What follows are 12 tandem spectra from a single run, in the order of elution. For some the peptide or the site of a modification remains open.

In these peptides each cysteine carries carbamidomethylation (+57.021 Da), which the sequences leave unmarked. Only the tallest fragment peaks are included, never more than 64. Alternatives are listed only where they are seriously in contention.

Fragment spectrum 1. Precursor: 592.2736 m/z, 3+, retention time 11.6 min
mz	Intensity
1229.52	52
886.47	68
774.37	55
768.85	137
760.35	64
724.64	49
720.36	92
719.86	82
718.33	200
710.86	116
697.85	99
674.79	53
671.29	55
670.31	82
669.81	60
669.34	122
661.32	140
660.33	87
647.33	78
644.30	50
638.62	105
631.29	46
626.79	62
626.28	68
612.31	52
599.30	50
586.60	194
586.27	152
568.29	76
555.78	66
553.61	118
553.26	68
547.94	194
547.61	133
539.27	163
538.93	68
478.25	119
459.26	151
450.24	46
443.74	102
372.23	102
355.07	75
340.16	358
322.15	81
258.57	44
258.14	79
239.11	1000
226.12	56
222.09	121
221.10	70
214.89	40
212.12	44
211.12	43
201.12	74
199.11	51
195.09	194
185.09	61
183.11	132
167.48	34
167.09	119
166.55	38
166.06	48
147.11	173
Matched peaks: nothing assigned
Leading candidate: no reliable match

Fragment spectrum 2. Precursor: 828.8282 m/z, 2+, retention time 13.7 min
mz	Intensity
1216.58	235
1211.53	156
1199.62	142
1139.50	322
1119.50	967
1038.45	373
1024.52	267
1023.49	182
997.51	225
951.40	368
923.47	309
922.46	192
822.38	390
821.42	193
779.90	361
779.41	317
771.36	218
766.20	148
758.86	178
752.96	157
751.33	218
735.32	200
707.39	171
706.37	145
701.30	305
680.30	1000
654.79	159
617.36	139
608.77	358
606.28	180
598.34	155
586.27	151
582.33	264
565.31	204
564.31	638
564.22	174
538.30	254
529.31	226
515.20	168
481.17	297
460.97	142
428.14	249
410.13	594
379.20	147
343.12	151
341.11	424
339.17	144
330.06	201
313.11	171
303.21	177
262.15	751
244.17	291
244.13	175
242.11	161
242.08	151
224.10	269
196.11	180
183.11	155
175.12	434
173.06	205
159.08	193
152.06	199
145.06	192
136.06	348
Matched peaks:
y(1): 175.12
y(2): 262.15
b(4)-H3PO4: 343.12
y(6): 606.28
y(12)++: 608.77
y(7): 735.32
y(9): 951.40
y(11): 1119.50
Leading candidate: DTGS[+79.9663]PPASEEATGDSR (0.75) / DT[+79.9663]GSPPASEEATGDSR (0.05)
These differ only in where the modification sits.

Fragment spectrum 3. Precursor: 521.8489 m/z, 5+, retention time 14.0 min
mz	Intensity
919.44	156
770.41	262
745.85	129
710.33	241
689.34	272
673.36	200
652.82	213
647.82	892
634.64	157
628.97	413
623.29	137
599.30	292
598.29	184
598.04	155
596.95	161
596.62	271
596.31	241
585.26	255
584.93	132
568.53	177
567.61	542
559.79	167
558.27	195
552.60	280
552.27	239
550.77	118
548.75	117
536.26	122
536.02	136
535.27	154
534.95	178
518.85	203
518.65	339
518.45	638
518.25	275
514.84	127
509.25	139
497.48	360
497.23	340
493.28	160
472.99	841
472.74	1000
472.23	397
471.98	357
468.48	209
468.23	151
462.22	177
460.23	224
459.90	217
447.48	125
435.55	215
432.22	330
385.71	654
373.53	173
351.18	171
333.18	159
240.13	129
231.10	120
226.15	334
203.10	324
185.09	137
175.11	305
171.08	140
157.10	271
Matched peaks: nothing assigned
Leading candidate: unassigned

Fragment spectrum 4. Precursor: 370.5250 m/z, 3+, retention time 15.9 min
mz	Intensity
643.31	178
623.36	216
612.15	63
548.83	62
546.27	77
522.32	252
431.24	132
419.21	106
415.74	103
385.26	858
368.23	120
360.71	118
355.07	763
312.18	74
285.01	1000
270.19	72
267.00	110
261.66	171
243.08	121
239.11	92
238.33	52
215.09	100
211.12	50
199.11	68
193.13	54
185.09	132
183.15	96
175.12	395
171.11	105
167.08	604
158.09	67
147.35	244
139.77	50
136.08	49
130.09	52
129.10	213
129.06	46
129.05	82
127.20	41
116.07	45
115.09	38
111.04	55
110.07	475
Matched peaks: nothing assigned
Leading candidate: no peptide assigned

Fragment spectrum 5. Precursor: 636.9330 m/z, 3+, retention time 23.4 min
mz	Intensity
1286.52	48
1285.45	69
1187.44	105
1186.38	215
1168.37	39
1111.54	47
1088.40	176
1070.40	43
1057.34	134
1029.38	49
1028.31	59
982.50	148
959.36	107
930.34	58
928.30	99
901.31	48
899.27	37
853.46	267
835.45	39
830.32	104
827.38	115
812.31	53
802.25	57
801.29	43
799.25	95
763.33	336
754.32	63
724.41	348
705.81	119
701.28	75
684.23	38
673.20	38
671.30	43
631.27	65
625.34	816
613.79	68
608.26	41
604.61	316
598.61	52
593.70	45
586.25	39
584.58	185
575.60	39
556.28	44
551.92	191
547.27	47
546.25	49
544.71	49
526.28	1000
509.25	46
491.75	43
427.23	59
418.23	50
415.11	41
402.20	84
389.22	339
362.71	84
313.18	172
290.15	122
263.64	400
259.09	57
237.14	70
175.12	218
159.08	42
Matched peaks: nothing assigned
Leading candidate: unidentified

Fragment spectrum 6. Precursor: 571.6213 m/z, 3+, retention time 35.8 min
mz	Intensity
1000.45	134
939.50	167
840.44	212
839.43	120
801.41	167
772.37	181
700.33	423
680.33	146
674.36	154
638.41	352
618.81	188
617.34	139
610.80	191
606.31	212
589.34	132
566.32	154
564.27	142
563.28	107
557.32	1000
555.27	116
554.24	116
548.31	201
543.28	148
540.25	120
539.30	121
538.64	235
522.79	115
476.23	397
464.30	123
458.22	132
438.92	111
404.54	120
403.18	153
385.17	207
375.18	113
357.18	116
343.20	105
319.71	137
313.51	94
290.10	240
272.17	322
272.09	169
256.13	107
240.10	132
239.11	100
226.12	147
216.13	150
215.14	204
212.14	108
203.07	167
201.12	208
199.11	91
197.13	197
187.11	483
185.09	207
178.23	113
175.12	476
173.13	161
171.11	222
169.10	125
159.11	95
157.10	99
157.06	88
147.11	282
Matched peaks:
y(1): 175.12
b(2): 203.07
PGT internal: 256.13
b(3)-H2O: 272.09
b(3): 290.10
y(5)++: 319.71
b(4)-H2O: 385.17
b(4): 403.18
PPIR internal: 464.30
y(10)-H3PO4++: 557.32
y(10)++: 606.31
y(5): 638.41
y(6)-H2O: 801.41
Leading candidate: SDSLVPGTHT[+79.9663]PPIRR (0.45) / SDSLVPGT[+79.9663]HTPPIRR (0.30)
These differ only in where the modification sits.

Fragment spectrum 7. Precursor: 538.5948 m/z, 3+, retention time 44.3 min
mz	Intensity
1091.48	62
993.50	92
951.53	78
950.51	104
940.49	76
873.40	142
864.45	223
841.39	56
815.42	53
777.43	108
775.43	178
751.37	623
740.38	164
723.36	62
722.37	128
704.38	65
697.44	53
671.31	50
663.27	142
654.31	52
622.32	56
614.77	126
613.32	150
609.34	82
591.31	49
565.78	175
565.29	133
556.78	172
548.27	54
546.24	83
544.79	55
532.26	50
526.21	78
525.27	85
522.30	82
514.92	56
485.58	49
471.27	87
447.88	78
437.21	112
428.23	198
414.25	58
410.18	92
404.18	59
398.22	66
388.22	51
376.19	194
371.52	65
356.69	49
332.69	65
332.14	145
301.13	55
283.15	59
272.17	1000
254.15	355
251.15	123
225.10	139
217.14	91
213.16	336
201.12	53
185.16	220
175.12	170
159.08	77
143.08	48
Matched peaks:
b(2): 159.08
y(1): 175.12
SL internal: 201.12
HS internal: 225.10
LH internal: 251.15
b(3)-H2O: 254.15
y(2): 272.17
y(5)-H3PO4++: 283.15
y(5)++: 332.14
y(7)-H3PO4++: 388.22
y(4)-H3PO4: 428.23
y(7)++: 437.21
y(11)+++: 447.88
b(5): 522.30
y(4): 526.21
p-H2O+++: 532.26
y(9)++: 546.24
y(5)-H3PO4: 565.29
y(10)-H3PO4++: 565.78
b(6): 609.34
y(10)++: 614.77
b(12)-H3PO4++: 622.32
y(5): 663.27
b(12)++: 671.31
b(7)-H2O: 722.37
b(7): 740.38
y(7)-H3PO4: 775.43
y(7): 873.40
b(9): 950.51
y(9)-H3PO4: 993.50
y(9): 1091.48
Leading candidate: ASLLHSMPLHS[+79.9663]SPR picked at isotope +1 (0.90)
Explained intensity: 55%
Residues the ladder does not order: A1-S2, P8-L9, S11-S12

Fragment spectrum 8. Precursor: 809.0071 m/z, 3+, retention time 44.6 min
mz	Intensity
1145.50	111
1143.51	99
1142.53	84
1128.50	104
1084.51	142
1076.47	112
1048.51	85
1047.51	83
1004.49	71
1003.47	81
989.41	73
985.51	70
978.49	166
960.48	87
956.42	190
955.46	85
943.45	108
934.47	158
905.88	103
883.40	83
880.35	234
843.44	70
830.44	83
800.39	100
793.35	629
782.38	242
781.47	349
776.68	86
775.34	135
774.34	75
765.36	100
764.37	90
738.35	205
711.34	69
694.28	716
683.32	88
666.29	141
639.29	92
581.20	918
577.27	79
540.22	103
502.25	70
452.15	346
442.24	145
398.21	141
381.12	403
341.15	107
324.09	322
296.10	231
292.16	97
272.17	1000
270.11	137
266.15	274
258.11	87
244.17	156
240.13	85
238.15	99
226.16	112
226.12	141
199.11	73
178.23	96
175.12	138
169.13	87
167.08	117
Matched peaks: nothing assigned
Leading candidate: no peptide assigned

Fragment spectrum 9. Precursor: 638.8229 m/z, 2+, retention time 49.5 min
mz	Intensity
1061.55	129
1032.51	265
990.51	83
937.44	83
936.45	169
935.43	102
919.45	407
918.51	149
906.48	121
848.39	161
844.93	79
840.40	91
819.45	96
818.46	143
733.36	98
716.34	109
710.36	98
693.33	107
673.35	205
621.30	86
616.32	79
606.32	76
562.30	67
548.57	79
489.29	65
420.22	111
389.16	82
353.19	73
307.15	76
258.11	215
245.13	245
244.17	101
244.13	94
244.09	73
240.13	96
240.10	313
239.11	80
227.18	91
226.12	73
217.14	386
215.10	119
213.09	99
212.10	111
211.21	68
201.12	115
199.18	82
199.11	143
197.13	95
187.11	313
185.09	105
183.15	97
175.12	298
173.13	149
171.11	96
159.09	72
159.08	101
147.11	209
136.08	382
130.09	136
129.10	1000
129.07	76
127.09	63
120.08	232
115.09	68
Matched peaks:
y(1)-H2O: 129.10
y(1)-NH3: 130.09
y(1): 147.11
immonium W: 159.09
a(2): 217.14
b(2): 245.13
y(3): 420.22
y(6)-NH3: 716.34
y(6): 733.36
b(8)-NH3: 840.40
y(7): 848.39
y(9): 1032.51
Leading candidate: MLLADQGQSWK (0.90)
Precursor mass error: +2.4 ppm
Explained intensity: 30%
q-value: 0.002
Residues the ladder does not order: M1-L2, L3-A4, Q6-Q8, S9-W10

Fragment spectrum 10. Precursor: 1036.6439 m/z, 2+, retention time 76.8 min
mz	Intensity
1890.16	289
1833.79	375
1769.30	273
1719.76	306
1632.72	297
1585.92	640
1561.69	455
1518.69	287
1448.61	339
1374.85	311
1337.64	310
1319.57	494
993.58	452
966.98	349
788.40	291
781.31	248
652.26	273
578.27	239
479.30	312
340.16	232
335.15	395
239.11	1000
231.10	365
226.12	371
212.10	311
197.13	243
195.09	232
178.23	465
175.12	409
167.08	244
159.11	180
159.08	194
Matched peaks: nothing assigned
Leading candidate: unknown

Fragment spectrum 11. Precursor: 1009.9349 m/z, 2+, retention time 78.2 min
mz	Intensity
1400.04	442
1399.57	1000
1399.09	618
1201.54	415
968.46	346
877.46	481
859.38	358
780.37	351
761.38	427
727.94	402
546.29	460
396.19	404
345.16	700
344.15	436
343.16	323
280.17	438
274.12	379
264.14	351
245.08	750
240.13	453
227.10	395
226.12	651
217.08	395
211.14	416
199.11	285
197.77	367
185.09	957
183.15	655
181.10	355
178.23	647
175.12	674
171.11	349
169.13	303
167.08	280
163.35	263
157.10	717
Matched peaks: nothing assigned
Leading candidate: none found

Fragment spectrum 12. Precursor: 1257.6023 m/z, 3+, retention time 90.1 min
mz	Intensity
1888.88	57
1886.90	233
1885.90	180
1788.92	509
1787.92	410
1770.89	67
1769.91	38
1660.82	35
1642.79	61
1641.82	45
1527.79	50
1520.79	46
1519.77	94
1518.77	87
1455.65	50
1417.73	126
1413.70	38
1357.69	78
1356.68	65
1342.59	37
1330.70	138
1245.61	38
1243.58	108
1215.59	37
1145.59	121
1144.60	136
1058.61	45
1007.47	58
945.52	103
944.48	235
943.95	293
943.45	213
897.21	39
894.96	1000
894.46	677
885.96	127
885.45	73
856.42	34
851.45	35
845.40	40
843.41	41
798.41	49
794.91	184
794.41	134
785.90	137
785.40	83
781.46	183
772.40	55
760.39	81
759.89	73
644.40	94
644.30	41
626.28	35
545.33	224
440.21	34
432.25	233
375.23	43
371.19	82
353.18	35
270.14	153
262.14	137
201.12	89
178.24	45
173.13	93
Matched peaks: nothing assigned
Leading candidate: unknown

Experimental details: The material is from Mus musculus. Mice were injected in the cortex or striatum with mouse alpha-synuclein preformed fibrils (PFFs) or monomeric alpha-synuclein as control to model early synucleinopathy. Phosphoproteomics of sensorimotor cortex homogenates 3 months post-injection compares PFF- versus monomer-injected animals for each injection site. Sample conditions: strain: C57; material: sensorimotor cortex homogenate; treatment: alpha-synuclein preformed fibrils; time: 3 months post-injection; extract: phosphopeptide enrichment (PolyMAC). Protein digestion was performed with trypsin. Fragmentation: HCD; instrument: Orbitrap Fusion Lumos.